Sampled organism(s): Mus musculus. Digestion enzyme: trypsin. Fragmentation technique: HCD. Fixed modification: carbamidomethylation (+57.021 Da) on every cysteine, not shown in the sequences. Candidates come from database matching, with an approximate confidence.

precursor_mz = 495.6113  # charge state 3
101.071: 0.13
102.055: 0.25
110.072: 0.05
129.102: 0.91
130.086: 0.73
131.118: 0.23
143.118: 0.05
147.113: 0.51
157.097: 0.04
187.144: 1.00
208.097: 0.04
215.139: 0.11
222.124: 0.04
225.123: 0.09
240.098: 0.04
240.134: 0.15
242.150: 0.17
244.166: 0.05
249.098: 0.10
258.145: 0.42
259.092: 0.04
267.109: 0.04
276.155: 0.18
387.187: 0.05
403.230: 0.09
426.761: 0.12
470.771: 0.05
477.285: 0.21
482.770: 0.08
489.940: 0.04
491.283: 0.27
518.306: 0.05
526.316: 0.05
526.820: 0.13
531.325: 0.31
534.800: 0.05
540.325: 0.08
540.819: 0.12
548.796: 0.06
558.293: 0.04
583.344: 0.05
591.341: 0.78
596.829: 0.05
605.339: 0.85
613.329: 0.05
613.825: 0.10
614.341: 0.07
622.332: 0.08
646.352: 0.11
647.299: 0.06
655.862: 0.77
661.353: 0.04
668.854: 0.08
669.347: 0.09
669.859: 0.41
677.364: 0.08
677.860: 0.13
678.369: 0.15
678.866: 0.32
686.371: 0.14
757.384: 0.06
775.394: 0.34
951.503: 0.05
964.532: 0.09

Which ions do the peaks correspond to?
y1 +K 147.113, y2 +E 276.155, y11^2 686.371, b2 +LQ 242.150, b7^2 426.761, b8^2 +E 491.283, b9^2 +V 540.819, b10^2 +E 605.339, b11^2 +E 669.859, y1-18 129.102, y1-17 130.086, y2-18 258.145, y3-18 387.187, y10-17^2 613.825, y11-18^2 677.364, y11-17^2 677.860, b2-17 225.123, b8-17 964.532, b8-17^2 482.770, b10-17^2 596.829, b11-17^2 661.353, p-17^3 489.940, Imm-Q 101.071, Imm-E 102.055

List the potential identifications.
LQQRLGREVEEK
Posterior probability: 99%
Also possible: -

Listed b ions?
b2, b7, b8, b9, b10 and b11.